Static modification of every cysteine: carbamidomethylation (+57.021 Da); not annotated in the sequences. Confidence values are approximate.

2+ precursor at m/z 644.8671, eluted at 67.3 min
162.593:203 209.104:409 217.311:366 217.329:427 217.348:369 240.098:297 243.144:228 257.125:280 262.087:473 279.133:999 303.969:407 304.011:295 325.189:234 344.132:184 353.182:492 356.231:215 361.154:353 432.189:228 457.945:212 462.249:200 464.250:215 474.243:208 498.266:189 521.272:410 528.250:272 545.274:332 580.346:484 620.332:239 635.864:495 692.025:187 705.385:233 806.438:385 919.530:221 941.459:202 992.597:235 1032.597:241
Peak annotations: 279.133 (y2), 464.250 (y4), 521.272 (y5), 705.385 (y7), 806.438 (y8), 919.530 (y9), 1032.597 (y10), 257.125 (b2), 240.098 (b2-NH3), 353.182 (b3-NH3), 992.597 (b10-H2O), 635.864 (prec-H2O++), 243.144 (internal GGK), 356.231 (internal LGGK)
Putative IDs:
* QQILTALGGKPY (prob. 99%)
Elemental formula: C59H97N15O17 | Theoretical neutral mass: 1287.7187 Da | Intensity explained: 43% | Bonds covered: 7 of 11 | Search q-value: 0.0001 | Taxon: Danio rerio | Order not shown by the fragments: A6-L7, G9-K10, P11-Y12

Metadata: Taxonomy: Danio rerio. Recorded for this sample: material: photoreceptor outer segments (retina); genotype: bbs1 knockout; time: adult, 5 months; extract: sucrose gradient enriched outer segments. The digesting enzyme was trypsin. Acquired on Q Exactive HF with HCD.